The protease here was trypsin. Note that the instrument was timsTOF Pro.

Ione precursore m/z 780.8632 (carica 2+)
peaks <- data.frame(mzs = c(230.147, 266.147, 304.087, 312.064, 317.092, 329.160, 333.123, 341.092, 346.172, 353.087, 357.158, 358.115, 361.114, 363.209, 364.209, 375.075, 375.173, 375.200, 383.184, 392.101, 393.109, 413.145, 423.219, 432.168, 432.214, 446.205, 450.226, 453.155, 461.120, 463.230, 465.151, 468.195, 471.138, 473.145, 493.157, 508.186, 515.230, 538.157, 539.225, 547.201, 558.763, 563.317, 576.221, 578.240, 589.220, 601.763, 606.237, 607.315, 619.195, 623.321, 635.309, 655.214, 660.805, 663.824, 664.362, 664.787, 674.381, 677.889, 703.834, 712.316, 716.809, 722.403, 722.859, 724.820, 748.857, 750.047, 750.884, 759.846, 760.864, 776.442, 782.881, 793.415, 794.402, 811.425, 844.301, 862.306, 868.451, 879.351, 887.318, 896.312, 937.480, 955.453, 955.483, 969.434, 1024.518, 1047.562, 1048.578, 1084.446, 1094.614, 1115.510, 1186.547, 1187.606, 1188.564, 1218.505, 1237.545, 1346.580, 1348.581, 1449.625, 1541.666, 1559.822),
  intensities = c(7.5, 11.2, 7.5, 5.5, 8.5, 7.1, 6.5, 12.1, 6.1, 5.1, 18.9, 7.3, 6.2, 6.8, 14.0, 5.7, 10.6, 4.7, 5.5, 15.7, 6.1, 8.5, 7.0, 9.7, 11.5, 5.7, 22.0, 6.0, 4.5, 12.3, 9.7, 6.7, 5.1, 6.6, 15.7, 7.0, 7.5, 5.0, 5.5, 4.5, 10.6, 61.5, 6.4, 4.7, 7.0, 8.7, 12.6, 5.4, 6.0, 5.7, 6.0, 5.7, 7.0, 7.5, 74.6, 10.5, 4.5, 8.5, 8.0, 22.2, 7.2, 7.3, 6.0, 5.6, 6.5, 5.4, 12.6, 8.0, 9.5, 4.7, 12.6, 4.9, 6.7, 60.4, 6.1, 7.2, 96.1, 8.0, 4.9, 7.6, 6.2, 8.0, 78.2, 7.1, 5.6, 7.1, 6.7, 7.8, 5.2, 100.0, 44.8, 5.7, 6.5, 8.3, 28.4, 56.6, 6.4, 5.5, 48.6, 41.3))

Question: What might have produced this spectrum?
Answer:
1. LTC(cam)AC(cam)SGFTLSSTR, 0.99

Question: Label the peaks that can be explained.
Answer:
ion	m/z
TC(cam)A internal	333.123
y3-NH3	346.172
b3-H2O	357.158
b3	375.173
y4-H2O	432.214
b4	446.205
y4	450.226
y5	563.317
a5	578.240
b5	606.237
y6	664.362
y12-H2O++	664.787
y7-H2O	793.415
y7-NH3	794.402
y7	811.425
y8	868.451
b8-H2O	879.351
y9-H2O	937.480
y9	955.483
y10	1115.510
y11	1186.547
y12	1346.580

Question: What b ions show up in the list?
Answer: b3, b4 and b5.